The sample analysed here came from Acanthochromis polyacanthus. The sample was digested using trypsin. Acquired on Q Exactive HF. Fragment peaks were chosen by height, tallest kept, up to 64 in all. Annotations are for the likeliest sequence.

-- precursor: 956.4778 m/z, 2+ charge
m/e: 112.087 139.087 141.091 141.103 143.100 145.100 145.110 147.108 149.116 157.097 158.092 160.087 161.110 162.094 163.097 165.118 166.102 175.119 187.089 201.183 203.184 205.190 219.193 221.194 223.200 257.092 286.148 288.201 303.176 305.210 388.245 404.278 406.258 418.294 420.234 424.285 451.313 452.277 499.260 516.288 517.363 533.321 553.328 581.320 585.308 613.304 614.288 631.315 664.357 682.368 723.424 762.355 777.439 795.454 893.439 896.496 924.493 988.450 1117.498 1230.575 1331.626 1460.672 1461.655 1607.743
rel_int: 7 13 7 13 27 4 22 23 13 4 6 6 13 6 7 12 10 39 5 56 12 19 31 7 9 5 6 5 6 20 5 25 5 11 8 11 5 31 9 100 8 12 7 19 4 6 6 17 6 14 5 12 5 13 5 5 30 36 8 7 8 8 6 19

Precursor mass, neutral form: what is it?
It comes to 1910.941 Da, via (m/z − 1.00728) × 2.

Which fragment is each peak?
175.119 -> y1, 303.176 -> y3, 516.288 -> y5, 631.315 -> y6, 762.355 -> y7, 988.450 -> y9, 1117.498 -> y10, 1230.575 -> y11, 1331.626 -> y12, 1460.672 -> y13, 452.277 -> b1, 581.320 -> b2, 682.368 -> b3, 795.454 -> b4, 924.493 -> b5, 158.092 -> y1-NH3, 286.148 -> y3-NH3, 499.260 -> y5-NH3, 614.288 -> y6-NH3, 664.357 -> b3-H2O, 777.439 -> b4-H2O, 424.285 -> a1, 553.328 -> a2, 896.496 -> a5, 157.097 -> int(VG), 112.087 -> immonium R-NH3, 305.210 -> tag ion

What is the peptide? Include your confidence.
[iTRAQ8plex]-FETLEPEMN[Deamidated]NVGAR
Conf.: 0.99